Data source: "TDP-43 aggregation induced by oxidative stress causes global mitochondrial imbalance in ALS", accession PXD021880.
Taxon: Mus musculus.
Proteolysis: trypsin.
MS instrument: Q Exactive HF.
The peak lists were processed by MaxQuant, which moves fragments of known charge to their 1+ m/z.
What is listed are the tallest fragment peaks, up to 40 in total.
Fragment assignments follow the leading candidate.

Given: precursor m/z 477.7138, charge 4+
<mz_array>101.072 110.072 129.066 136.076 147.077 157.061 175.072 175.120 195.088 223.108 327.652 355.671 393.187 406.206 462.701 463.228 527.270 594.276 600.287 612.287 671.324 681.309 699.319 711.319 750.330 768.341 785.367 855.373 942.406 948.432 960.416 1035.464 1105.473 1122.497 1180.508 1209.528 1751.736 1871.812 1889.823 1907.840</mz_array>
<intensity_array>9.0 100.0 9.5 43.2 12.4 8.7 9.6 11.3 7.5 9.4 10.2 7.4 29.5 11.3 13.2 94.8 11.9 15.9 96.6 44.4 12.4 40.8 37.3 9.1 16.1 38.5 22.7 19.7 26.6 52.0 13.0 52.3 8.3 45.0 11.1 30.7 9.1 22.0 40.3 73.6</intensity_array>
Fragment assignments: 110.072 = imm(H) | 600.287 = y6 | 463.228 = y5 | 1907.840 = precursor | 1035.464 = y10 | 948.432 = y9 | 1122.497 = y11 | 612.287 = b6 | 136.076 = imm(Y) | 681.309 = b7-H2O | 768.341 = b8-H2O | 699.319 = b7 | 1209.528 = y12 | 393.187 = y8^2 | 942.406 = b10-H2O | 785.367 = y8 | 855.373 = b9-H2O | 594.276 = b6-H2O | 960.416 = b10 | 671.324 = a7 | 147.077 = internal SS-CO | 175.120 = y1 | 406.206 = y4 | 1180.508 = b12 | 175.072 = internal SS | 711.319 = y7-NH3 | 101.072 = imm(Q) | 157.061 = internal SS-H2O | 1105.473 = b11-H2O | 195.088 = internal HG | 355.671 = y7-H2O^2
Match: HRSSSGSSSSYGQHGSGSR
Estimated probability: 99%
PTMs: none | Theoretical neutral mass: 1906.8266 Da | Mass error: -0.3 ppm | Cleavages seen: 11 of 18 | Protein: Hornerin (HRNR, Q86YZ3)